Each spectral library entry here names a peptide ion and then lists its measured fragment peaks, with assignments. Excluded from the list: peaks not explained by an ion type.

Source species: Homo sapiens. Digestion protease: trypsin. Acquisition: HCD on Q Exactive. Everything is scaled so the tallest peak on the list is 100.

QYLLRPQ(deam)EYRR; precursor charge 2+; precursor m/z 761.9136
136.076 6% <imm Y> / 157.108 5% <y1-H2O> / 158.092 3% <y1-NH3> / 175.119 100% <y1> / 264.134 2% <a2> / 292.126 2% <b2> / 477.259 2% <y3-NH3> / 494.285 5% <y3> / 674.410 2% <b5> / 674.852 14% <b10++> /
752.906 38% <parent-H2O++> / 753.399 94% <parent-NH3++> / 832.386 2% <y6-NH3> / 849.423 3% <y6> / 1029.542 8% <b8> / 1192.620 2% <b9> / 1348.699 25% <b10>
How sure: 90%

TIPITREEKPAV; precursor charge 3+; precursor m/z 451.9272
141.102 8% <int. PA-CO> / 169.097 17% <int. PA> / 183.149 18% <int. IP-CO> / 187.144 100% <a2> / 189.124 2% <y2> / 211.144 4% <int. IP> / 215.139 12% <b2> / 286.176 22% <y3> / 380.552 17% <y10+++> / 414.269 1% <y4> /
465.257 9% <y8++> / 468.289 1% <int. PITR> / 521.798 13% <y9++> / 561.313 2% <y10-H2O++> / 561.814 3% <y10-NH3++> / 570.325 39% <y10++> / 597.337 2% <int. PITRE> / 726.380 7% <int. PITREE> / 929.500 5% <y8>
How sure: 99%